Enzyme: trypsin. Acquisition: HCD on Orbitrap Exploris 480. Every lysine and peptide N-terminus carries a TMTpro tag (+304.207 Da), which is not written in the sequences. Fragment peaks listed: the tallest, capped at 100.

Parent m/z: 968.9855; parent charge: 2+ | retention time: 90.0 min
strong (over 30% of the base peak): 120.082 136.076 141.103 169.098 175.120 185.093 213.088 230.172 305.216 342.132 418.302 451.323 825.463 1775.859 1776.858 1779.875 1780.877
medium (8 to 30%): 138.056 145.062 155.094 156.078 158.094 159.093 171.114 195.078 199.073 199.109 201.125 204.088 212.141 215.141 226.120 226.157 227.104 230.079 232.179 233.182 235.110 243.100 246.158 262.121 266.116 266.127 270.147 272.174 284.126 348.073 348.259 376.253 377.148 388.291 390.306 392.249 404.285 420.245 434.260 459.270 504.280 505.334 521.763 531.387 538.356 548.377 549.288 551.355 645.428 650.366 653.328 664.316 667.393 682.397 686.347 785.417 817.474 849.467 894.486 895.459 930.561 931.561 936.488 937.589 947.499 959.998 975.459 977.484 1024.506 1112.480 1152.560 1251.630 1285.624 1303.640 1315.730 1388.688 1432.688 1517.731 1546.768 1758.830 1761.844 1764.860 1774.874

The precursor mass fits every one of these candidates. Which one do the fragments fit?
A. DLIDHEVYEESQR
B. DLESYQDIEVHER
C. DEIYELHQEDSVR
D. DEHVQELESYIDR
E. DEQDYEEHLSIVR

D

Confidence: very strong
Identified fragments: 175.12 [y1], 653.33 [y5], 895.46 [y7], 1024.51 [y8], 1152.56 [y9], 1251.63 [y10], 1388.69 [y11], 1517.73 [y12], 420.25 [b1], 549.29 [b2], 686.35 [b3], 785.42 [b4], 521.76 [b6 2+], 158.09 [y1-NH3], 392.25 [a1], 136.08 [Imm-Y], 305.22 [tag ion]